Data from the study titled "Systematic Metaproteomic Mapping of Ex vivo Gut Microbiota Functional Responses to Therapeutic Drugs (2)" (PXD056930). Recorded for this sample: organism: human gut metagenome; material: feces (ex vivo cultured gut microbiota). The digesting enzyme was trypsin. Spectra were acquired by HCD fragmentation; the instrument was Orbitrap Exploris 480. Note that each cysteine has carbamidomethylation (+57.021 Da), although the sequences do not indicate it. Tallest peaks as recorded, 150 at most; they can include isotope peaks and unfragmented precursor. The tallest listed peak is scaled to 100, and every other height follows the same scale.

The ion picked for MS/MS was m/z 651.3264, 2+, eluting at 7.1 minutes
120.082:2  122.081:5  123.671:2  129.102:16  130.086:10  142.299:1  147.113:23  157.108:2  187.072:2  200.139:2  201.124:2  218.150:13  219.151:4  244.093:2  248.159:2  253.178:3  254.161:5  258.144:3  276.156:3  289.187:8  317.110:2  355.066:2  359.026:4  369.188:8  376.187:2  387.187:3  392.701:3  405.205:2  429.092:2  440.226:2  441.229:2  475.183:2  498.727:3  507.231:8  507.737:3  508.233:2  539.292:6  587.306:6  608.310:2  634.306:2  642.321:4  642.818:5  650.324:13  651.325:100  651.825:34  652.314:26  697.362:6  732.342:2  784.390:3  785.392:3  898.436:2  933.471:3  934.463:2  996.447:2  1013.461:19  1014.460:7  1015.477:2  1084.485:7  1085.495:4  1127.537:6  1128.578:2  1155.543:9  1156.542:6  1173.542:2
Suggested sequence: RPDAVSASNDAAK (confidence 0.99)
Mods: none
Calculated monoisotopic mass: 1300.6371 Da
Mass error: +0.8 ppm
Intensity explained: 74%
Cleavages seen: 10 of 12
Neutral mass: 1300.638 Da
Stretches of unproven order: R1-P2, S6-A7
What each peak is:
- parent(2+), 651.325
- parent(2+) 13C, 651.825
- y1, 147.113
- b10, 1013.461
- y1-H2O, 129.102
- y2, 218.150
- y1-NH3, 130.086
- b12, 1155.543
- b10(2+), 507.231
- y3, 289.187
- b3, 369.188
- b10 13C, 1014.460
- y12-H2O, 1127.537
- b12 13C, 1156.542
- b5, 539.292
- b7, 697.362
- parent-NH3(2+), 642.818
- b2, 254.161
- parent-H2O(2+), 642.321
- y2 13C, 219.151
- y4-NH3, 387.187
- b8, 784.390
- internal AVS, 258.144
- b10-NH3(2+), 498.727
- b8 13C, 785.392
- b10(2+) 13C, 507.737
- b8(2+), 392.701
- b9, 898.436
- y2-H2O, 200.139
- y2-NH3, 201.124
- b6-H2O, 608.310
- b4, 440.226
- internal DA, 187.072
- internal SND, 317.110